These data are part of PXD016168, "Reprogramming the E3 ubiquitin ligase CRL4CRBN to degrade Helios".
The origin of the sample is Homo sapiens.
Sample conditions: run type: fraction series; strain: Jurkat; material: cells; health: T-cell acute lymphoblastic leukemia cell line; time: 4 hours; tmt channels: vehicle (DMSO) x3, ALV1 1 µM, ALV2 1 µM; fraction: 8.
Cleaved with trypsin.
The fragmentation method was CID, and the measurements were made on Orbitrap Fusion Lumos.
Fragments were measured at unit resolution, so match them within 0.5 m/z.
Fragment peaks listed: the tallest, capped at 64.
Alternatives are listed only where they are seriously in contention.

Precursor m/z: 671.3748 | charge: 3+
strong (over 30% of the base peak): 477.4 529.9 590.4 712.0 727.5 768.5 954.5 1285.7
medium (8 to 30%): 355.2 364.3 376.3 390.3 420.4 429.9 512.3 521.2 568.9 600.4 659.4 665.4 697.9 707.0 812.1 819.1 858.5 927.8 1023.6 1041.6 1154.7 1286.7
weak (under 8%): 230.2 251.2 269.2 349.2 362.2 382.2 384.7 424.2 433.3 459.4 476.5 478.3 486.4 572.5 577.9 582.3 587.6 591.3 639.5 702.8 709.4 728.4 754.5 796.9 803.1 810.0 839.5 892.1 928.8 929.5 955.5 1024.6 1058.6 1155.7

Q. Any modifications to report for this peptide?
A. Yes. Modification list: a TMT 6/10/11-plex tag on the N-terminus, carbamidomethylation on C1 and a TMT 6/10/11-plex tag on K14.

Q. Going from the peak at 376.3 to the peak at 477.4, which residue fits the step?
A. The observed gap, 101.1, agrees with the residue mass of threonine (T), 101.0.

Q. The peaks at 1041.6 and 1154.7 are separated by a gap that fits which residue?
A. A gap of 113.1 fits leucine or isoleucine (L/I), residue mass 113.1.

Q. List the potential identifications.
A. (tmt)-C(cam)PLPAADSLMHLTK(tmt) (near certain)

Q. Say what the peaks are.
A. {"376.3": "y1", "477.4": "y2", "590.4": "y3", "727.5": "y4", "364.3": "y4²⁺", "858.5": "y5", "429.9": "y5²⁺", "486.4": "y6²⁺", "1058.6": "y7", "529.9": "y7²⁺", "587.6": "y8²⁺", "707.0": "y11²⁺", "812.1": "y13²⁺", "390.3": "b1", "600.4": "b3", "839.5": "b6", "420.4": "b6²⁺", "954.5": "b7", "1041.6": "b8", "1154.7": "b9", "577.9": "b9²⁺", "1285.7": "b10", "712.0": "b11²⁺", "819.1": "b13²⁺", "709.4": "y4-H2O", "697.9": "y11-H2O²⁺", "754.5": "y12-H2O²⁺", "803.1": "y13-H2O²⁺", "582.3": "b3-H2O", "1023.6": "b8-H2O", "512.3": "b8-H2O²⁺", "568.9": "b9-H2O²⁺", "810.0": "b13-H2O²⁺", "362.2": "a1", "768.5": "b5 or b12²⁺", "665.4": "prec-H2O³⁺", "478.3": "y2 iso1", "591.3": "y3 iso1", "728.4": "y4 iso1", "955.5": "b7 iso1", "1024.6": "b8-H2O iso1", "1286.7": "b10 iso1"}

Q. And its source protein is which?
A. Pre-mRNA-processing factor 17 (CDC40, O60508), residues 29 to 42.

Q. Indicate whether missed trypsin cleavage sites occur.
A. There are none.

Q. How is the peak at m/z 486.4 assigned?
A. At m/z 486.4: y6²⁺, corresponding to the last 6 residues (LMHLTK), charge 2+.